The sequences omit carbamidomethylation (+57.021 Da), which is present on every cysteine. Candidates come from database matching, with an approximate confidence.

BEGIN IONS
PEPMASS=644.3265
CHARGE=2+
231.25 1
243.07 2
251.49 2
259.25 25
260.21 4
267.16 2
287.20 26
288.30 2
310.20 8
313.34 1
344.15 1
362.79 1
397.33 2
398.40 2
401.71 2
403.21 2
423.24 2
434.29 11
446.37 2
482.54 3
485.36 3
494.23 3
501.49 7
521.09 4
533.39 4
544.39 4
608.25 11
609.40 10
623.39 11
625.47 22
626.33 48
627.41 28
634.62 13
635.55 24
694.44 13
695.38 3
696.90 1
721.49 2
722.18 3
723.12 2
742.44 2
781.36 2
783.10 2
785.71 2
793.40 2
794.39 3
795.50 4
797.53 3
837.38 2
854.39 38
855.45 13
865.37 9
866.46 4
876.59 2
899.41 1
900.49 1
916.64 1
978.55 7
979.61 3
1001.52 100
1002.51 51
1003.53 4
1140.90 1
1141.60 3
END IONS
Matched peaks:
- 310.20: y2
- 494.23: y4
- 623.39: y5
- 694.44: y6
- 854.39: y7
- 1001.52: y8
- 501.49: y8²⁺
- 287.20: b2
- 434.29: b3
- 794.39: b6
- 865.37: b7
- 978.55: b8
- 1141.60: b9
- 259.25: a2
- 635.55: parent-H2O²⁺
- 695.38: y6+i
- 855.45: y7+i
- 866.46: b7+i
- 979.61: b8+i
- 1002.51: y8+i
ID: [Delta:H(2)C(2)]-FLFCAEAIYK (0.80)
Observed mass: 1286.638 Da

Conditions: Species: Arabidopsis thaliana. For digestion, trypsin was used. The experiment used LTQ Orbitrap Velos as its mass spectrometer. Fragments were measured at unit resolution, so match them within 0.5 m/z.